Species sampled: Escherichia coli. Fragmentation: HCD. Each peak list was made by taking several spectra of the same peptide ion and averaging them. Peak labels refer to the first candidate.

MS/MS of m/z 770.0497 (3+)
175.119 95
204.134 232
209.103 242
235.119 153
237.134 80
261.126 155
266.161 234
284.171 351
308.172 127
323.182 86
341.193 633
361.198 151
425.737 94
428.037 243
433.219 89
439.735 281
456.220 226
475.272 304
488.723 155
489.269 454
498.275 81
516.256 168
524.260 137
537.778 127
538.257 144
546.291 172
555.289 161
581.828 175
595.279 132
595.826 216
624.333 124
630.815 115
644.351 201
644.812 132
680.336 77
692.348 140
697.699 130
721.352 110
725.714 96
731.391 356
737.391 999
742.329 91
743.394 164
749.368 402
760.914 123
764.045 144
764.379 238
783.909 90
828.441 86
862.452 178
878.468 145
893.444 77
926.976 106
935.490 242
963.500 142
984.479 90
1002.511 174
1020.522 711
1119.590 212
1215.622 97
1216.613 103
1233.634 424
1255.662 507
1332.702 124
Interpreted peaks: 737.391 = precursor-98^3+ | 1020.522 = y10 | 341.193 = y3 | 489.269 = b8-98^2+ | 1233.634 = y12 | 749.368 = y7 | 439.735 = b7-98^2+ | 935.490 = b17-98^2+ | 764.379 = precursor-17^3+ | 204.134 = y2 | 456.220 = y4 | 595.826 = b10-98^2+ | 1119.590 = y11 | 644.351 = b5-98 | 862.452 = y8 | 1002.511 = y10-18 | 546.291 = b9-98^2+ | 516.256 = b4-98 | 555.289 = y5 | 488.723 = b7^2+ | 235.119 = int(PH) | 878.468 = b7-98 | 764.045 = precursor-18^3+ | 538.257 = b8^2+ | 963.500 = y9 | 692.348 = y6 | 595.279 = b9^2+ | 644.812 = b10^2+ | 308.172 = int(IGH) | 624.333 = b11-98^2+ | 1332.702 = y13 | 1216.613 = y12-17 | 1215.622 = y12-18 | 742.329 = b5 | 984.479 = b17^2+ | 783.909 = y15^2+ | 433.219 = b3 | 323.182 = y3-18 | 828.441 = b15-98^2+ | 237.134 = int(HV)
Likeliest peptide: FERT[Phospho]KPHVNVGTIGHVDHGK
Assignment confidence: near certain
Could also be: none found
Share of listed intensity explained: 67%
Order taken from the database: F1-R3, T4-K5, P6-H7, G19-K20